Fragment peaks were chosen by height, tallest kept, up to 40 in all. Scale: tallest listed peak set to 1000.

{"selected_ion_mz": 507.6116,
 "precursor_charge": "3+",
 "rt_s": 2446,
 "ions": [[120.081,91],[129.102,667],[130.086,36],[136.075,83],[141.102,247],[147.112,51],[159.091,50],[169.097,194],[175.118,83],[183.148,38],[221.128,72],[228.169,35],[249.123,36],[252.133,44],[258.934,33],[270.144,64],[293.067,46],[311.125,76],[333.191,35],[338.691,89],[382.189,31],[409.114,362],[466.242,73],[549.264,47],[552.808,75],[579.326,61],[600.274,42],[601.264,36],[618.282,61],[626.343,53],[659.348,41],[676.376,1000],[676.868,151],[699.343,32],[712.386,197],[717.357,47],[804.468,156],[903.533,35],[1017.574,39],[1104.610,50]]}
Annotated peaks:
ion	m/z
Imm-F	120.08
Imm-Y	136.08
a2	141.10
b2	169.10
y1	175.12
internal TF-CO	221.13
internal VK	228.17
internal TF	249.12
b3-H2O	252.13
b3	270.14
y5^2+	338.69
y3	466.24
y9^2+	552.81
y4	579.33
b6-H2O	600.27
b6-NH3	601.26
b6	618.28
y10^2+	626.34
y5-NH3	659.35
y5	676.38
y11^2+	676.87
b7-H2O	699.34
y12^2+	712.39
b7	717.36
y6	804.47
y7	903.53
y8	1017.57
y9	1104.61
Call: PATFSNVKPLYQR
Confidence in the match: secure
Not ruled out: none
Chemical formula: C70H109N19O19
Monoisotopic mass: 1519.8147 Da
Error: -1.1 ppm
Share of listed intensity explained: 68%
Backbone bonds with an ion: 11 of 12
Taxon: Saccharomyces cerevisiae
Precursor neutral mass: 1519.813 Da
Peptide ends: one end was not made by the enzyme
Residues the ladder does not order: Y11-Q12

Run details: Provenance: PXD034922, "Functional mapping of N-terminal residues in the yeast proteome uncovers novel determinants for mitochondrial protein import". The sample derives from Saccharomyces cerevisiae. Sample conditions: strain: BY4741; material: cells; genotype: ARD1-protein A tagged; treatment: bait Ard1p (NatA); extract: IgG affinity purification of translating ribosomes (sel-TRAP). Proteolysis: trypsin. Instrument: Q Exactive; fragmentation: HCD.